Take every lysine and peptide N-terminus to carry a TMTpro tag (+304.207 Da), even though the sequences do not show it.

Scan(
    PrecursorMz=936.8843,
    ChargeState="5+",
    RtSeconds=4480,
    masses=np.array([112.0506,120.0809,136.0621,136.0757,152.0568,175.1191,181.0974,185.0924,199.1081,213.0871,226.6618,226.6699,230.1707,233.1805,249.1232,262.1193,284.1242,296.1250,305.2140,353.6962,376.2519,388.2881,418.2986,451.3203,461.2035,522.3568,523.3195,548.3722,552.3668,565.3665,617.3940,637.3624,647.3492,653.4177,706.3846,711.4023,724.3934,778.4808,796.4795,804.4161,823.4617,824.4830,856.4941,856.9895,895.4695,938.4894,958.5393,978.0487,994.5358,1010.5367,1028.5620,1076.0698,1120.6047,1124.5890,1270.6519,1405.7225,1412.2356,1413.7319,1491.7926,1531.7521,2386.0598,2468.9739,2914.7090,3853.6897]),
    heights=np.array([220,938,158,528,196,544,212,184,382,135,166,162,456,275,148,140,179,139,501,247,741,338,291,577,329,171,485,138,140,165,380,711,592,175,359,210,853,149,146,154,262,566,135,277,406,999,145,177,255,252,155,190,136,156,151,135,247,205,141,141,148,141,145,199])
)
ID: AFNSVDPTFDNSVPSKSEAKDNFFEVFTPVFER
Certainty: 0.90
PTMs: only the fixed ones
Elemental formula: C196[13C]21H322N44[15N]6O64
Monoisotopic mass: 4679.4006 Da
Bond coverage: 13 of 32
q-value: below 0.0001
Observed mass: 4679.385 Da
Fragment ions:
m/z 175.1191: y1
m/z 647.3492: y5
m/z 895.4695: y7
m/z 994.5358: y8
m/z 1270.6519: y10
m/z 1531.7521: y12
m/z 1491.7926: y20++
m/z 376.2519: b1
m/z 523.3195: b2
m/z 637.3624: b3
m/z 724.3934: b4
m/z 823.4617: b5
m/z 938.4894: b6
m/z 706.3846: b4-H2O
m/z 181.0974: int(PT-H2O)
m/z 185.0924: int(PS)
m/z 199.1081: int(PT)
m/z 213.0871: int(DP)
m/z 249.1232: int(TF)
m/z 262.1193: int(FN)
m/z 461.2035: int(DPTF)
m/z 617.3940: int(PSK)
m/z 120.0809: imm(F)
m/z 305.2140: tag ion

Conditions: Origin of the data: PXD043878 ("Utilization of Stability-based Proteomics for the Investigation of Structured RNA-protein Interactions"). The specimen is from Homo sapiens. Experimental condition: strain: LNCaP; material: nuclear lysate. Proteins were digested with trypsin. Run on Orbitrap Exploris 480, fragmented with HCD.